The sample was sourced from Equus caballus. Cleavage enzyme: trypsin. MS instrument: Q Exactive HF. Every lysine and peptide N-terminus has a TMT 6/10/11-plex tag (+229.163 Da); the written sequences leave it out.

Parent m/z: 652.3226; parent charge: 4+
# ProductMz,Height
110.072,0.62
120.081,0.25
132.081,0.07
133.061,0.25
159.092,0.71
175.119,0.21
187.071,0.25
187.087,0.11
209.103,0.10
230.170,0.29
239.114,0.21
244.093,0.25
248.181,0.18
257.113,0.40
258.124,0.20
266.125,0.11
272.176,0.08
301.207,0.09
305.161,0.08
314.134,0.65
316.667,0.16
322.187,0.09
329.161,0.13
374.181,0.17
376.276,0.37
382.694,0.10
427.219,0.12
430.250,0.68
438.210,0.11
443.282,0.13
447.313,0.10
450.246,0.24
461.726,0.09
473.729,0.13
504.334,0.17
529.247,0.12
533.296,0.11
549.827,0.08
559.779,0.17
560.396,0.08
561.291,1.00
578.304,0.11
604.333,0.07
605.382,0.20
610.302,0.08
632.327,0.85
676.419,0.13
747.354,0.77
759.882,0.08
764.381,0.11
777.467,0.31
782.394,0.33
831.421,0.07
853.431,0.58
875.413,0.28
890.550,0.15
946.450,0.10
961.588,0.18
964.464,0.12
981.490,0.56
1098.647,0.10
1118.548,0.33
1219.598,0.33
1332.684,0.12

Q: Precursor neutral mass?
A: Taking the proton mass 1.00728 off the m/z and then multiplying by 4 gives 2605.261 Da.

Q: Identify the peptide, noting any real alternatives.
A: AEMADQAAAWLTHQAGFQGAFR
Conf.: high, 99%

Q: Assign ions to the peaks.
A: H immonium = 110.07, F immonium = 120.08, W immonium = 159.09, y1 = 175.12, AD internal = 187.07, tag ion = 230.17, TH internal = 239.11, DQ internal = 244.09, AW internal = 258.12, HQ internal = 266.13, b1 = 301.21, y2-NH3 = 305.16, y2 = 322.19, AAW internal = 329.16, y8 2+ = 427.22, b2 = 430.25, THQA internal = 438.21, y4 = 450.25, a3 = 533.30, y10 2+ = 559.78, b3 = 561.29, y5 = 578.30, a4 = 604.33, y11 2+ = 610.30, b4 = 632.33, b5 = 747.35, y13 2+ = 759.88, y7 = 782.39, y8 = 853.43, b6 = 875.41, b7 = 946.45, y9-NH3 = 964.46, y9 = 981.49, y10 = 1118.55, y11 = 1219.60, y12 = 1332.68